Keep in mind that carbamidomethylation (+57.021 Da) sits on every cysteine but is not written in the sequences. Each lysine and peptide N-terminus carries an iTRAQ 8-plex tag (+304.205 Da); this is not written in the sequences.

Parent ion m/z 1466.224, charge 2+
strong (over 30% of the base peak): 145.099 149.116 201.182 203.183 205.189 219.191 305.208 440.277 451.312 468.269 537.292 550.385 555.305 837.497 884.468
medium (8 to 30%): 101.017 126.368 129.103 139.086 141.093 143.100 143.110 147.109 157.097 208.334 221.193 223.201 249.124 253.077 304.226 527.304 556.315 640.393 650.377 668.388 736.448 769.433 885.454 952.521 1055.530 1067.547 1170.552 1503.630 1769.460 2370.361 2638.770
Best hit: YSITDGNDEGFFTIDDTGEVK
Match confidence: very strong
Modifications: only the fixed ones; Formula: C115[13C]14H195N29[15N]2O46; Intensity explained: 54%; Bonds covered: 13 of 20; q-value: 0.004; Protein: Putative cadherin-23 (C7M84_001322, A0A423TU43); Measured neutral mass: 2930.433 Da
Peak assignments: 451.312 y1, 468.269 b1, 884.468 b5, 555.305 b2, 440.277 a1, 550.385 y2, 537.292 b2-H2O, 837.497 y5, 305.208 cleaved tag, 668.388 b3, 952.521 y6, 1170.552 b8, 650.377 b3-H2O, 769.433 b4, 640.393 a3, 1067.547 y7, 1055.530 b7, 736.448 y4, 527.304 a2, 249.124 int. FT

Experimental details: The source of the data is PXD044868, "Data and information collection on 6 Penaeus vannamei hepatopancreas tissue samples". Material from Penaeus vannamei was analysed. The sample: material: hepatopancreas; treatment: white spot syndrome virus infection; time: 12 h post infection. Enzyme used for proteolysis: trypsin. Recorded on Q Exactive HF.